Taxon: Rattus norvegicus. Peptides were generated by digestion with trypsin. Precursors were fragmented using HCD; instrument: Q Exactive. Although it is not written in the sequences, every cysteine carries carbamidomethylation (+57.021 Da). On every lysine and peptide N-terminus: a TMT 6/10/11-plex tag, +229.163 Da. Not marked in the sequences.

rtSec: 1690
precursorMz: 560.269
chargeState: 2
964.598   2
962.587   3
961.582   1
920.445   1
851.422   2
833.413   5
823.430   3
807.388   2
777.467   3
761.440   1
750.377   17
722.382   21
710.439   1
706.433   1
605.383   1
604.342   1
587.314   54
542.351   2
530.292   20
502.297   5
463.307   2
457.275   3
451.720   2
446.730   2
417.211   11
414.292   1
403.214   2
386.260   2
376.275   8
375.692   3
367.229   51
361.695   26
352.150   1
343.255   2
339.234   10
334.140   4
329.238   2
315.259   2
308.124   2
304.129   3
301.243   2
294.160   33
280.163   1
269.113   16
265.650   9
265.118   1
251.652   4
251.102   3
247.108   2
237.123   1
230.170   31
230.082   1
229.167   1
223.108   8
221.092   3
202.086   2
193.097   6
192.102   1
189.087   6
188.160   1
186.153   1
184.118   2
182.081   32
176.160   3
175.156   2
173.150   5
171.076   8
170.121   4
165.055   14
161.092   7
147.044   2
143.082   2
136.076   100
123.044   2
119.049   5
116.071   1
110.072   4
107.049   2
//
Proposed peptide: HYGYTSY [near certain, 99%]
PTMs: only the fixed ones; Chemical formula: C50[13C]4H71N10[15N]O15; Theoretical neutral mass: 1118.5236 Da; Matched intensity: 69%; Bond coverage: 6 of 6; Protein match: Cathepsin B (Ctsb, P00787); Protein positions: 224-230; Organism: Rattus norvegicus; Peptide ends: one end was not made by the enzyme; Order taken from the database: none
Fragment annotation: imm. Y at 136.076, b3 at 587.314, b1 at 367.229, y1 at 182.081, whole tag at 230.170, a4 at 722.382, b2 at 530.292, b4 at 750.377, y2 at 269.113, b5-H2O²⁺ at 417.211, a1 at 339.234, int. TS-H2O at 171.076, int. TS-CO at 161.092, int. YG-CO at 193.097, int. TS at 189.087, b5-H2O at 833.413, a2 at 502.297, imm. H at 110.072, int. YG at 221.092, b4²⁺ at 375.692, a5 at 823.430, y2-H2O at 251.102, b5 at 851.422, int. YT-H2O at 247.108, int. YT at 265.118, y3-H2O at 352.150, int. YT-CO at 237.123, b6-H2O at 920.445